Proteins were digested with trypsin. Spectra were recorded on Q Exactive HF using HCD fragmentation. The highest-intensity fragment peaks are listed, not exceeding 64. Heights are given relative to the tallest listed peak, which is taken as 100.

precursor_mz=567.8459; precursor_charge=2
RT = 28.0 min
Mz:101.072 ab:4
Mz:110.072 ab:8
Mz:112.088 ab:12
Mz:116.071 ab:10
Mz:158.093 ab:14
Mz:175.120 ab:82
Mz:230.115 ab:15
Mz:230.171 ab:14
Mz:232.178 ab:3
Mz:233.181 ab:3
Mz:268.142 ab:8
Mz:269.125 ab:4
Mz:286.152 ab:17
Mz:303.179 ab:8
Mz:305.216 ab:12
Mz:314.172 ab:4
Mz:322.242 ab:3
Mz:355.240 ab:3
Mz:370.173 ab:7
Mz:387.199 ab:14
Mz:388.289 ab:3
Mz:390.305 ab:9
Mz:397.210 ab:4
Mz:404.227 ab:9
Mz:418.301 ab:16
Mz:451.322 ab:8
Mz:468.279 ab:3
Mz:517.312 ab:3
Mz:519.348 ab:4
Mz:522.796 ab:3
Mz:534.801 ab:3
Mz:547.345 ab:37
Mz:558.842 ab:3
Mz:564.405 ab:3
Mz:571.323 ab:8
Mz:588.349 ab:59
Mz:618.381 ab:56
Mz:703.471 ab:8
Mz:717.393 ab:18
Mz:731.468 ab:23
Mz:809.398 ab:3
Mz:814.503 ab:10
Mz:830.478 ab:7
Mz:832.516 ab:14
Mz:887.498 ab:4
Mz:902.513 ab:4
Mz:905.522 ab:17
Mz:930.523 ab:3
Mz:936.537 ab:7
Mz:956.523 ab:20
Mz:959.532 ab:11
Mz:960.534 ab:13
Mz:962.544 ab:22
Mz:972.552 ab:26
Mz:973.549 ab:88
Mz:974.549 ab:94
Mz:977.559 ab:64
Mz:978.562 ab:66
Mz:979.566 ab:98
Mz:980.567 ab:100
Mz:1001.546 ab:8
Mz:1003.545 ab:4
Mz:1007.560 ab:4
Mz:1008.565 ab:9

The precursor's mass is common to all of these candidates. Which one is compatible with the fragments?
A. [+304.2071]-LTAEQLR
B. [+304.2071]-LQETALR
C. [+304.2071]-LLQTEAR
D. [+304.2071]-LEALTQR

(D)

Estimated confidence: 99%
Marked peaks:
175.120,y1
303.179,y2
404.227,y3
517.312,y4
588.349,y5
717.393,y6
418.301,b1
547.345,b2
618.381,b3
731.468,b4
832.516,b5
158.093,y1-NH3
286.152,y2-NH3
387.199,y3-NH3
571.323,y5-NH3
814.503,b5-H2O
390.305,a1
519.348,a2
703.471,a4
558.842,precursor-H2O^2
314.172,int(EAL)
101.072,imm(Q)
112.088,imm(R-NH3)
305.216,cleaved tag